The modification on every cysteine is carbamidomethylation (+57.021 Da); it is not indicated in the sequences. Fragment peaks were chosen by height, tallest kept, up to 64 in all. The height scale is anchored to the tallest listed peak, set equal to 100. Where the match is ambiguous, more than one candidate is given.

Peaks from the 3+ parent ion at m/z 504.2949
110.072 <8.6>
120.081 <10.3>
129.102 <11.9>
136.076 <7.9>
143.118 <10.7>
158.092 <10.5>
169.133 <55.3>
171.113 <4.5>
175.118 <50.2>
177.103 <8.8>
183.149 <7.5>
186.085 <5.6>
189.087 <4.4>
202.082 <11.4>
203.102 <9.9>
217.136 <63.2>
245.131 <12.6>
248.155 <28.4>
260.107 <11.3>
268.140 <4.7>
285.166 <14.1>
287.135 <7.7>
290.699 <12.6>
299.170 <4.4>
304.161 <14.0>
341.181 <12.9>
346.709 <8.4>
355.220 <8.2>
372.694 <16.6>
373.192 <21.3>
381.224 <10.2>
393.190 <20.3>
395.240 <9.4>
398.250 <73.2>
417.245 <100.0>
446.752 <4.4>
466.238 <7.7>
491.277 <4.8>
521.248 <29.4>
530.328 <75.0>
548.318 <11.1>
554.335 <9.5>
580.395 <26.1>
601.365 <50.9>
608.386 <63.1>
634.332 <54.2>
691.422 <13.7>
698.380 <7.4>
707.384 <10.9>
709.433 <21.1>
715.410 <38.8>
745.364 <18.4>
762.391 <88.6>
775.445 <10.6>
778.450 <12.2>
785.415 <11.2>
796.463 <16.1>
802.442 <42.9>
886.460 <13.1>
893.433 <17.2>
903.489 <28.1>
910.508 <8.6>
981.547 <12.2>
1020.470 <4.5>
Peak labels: [(175.12, "y1 +R"), (304.16, "y2 +E"), (417.25, "y3 +I"), (530.33, "y4 +I"), (601.37, "y5 +A"), (715.41, "y6 +N"), (802.44, "y7 +S"), (903.49, "y8 +T"), (285.17, "b2 +QR"), (398.25, "b3 +I"), (248.16, "b4++ +P"), (608.39, "b5 +I"), (709.43, "b6 +T"), (355.22, "b6++"), (796.46, "b7 +S"), (910.51, "b8 +N"), (981.55, "b9 +A"), (491.28, "b9++"), (158.09, "y1-NH3"), (287.14, "y2-NH3"), (698.38, "y6-NH3"), (785.42, "y7-NH3"), (886.46, "y8-NH3"), (268.14, "b2-NH3"), (381.22, "b3-NH3"), (691.42, "b6-H2O"), (346.71, "b6-NH3++"), (778.45, "b7-H2O"), (446.75, "b8-H2O++"), (580.40, "a5"), (186.09, "internal-NA"), (189.09, "internal-TS"), (202.08, "internal-SN"), (299.17, "internal-NAI")]
Putative IDs:
  QRIPITSNAIIER, 98%
Calculated mass: 1509.8627 Da
Mass error: +0.1 ppm
Matched intensity: 58%
Bond coverage: 11 of 12
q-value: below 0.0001
Species: Nasonia vitripennis
Observed mass: 1509.863 Da
Stretches of unproven order: Q1-R2
Looks chimeric with: LMQLQSMR (2+, m/z 503.76): b2 245.13, b3 373.19, y3 393.19, y4 521.25, y5 634.33, y6 762.39, y7 893.43

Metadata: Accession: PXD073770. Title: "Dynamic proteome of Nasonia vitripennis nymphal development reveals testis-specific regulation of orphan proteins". This one is from Nasonia vitripennis. Proteolytic enzyme: trypsin. Mass spectrometer used: Q Exactive HF.